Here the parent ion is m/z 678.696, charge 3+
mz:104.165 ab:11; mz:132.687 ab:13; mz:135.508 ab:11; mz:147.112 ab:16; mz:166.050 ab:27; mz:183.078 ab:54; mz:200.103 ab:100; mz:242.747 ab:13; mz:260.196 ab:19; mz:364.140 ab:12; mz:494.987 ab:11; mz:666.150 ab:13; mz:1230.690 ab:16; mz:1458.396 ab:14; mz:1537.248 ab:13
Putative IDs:
- AQMTMIQAITDALRTELK, tentative
Neutral mass: 2033.066 Da
Marked peaks: y1 at 147.112, y2 at 260.196, y11 at 1230.690, b2 at 200.103, b2-NH3 at 183.078

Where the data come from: Species sampled: Bacillus subtilis subsp. subtilis str. 168. Experimental condition: strain: 168. Protease used: trypsin. Which instrument? Q Exactive.